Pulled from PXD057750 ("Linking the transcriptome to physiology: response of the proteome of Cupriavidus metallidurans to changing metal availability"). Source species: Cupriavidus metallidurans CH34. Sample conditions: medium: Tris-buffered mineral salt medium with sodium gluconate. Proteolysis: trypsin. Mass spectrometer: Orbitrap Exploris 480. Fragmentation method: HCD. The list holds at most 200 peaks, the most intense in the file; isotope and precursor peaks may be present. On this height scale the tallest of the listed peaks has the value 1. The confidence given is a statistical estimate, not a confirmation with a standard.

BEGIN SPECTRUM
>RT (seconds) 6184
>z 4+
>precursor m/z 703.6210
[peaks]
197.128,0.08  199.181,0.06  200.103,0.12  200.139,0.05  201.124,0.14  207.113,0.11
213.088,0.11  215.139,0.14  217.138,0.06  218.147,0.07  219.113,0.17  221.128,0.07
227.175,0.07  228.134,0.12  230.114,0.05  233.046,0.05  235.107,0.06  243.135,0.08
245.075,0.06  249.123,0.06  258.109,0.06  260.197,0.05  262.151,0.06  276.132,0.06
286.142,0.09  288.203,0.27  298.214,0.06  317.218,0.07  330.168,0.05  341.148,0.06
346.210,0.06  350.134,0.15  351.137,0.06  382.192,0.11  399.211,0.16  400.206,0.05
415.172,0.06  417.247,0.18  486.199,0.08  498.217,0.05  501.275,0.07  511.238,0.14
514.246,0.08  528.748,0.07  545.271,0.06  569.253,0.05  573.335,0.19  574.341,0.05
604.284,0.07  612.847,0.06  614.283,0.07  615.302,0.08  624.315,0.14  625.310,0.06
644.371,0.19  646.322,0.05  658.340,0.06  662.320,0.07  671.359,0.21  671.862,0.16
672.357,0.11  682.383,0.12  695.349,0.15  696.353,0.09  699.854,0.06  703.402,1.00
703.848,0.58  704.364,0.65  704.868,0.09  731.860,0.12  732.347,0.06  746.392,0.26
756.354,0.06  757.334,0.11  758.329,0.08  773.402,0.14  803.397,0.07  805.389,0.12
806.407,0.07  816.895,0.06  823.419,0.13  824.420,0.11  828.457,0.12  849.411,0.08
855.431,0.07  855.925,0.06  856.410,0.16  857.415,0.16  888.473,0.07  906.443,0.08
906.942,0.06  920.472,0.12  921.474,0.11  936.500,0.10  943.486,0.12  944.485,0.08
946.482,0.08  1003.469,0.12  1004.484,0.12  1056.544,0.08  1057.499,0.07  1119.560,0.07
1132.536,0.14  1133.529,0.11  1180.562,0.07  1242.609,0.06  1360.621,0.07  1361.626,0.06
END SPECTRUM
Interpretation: MIHEIAQITIKPGMEAQFEAGVAQAK - firm
Modifications: none
Error: +3.2 ppm
Explained intensity: 24%
Bond coverage: 14 of 25
Observed mass: 2810.455 Da
Peak annotations: {"200.139": "y2-H2O", "201.124": "y2-NH3", "217.138": "a2", "218.147": "y2", "228.134": "AGV internal", "258.109": "EAG internal", "346.210": "y3", "382.192": "b3", "417.247": "y4", "486.199": "PGMEA internal", "511.238": "b4", "573.335": "y6", "574.341": "y6 isotope", "624.315": "b5", "644.371": "y7", "695.349": "b6", "696.353": "b6 isotope", "773.402": "y8", "805.389": "b7-H2O", "823.419": "b7", "824.420": "b7 isotope", "920.472": "y9", "921.474": "y9 isotope", "936.500": "b8", "946.482": "b17^2+", "1119.560": "y11"}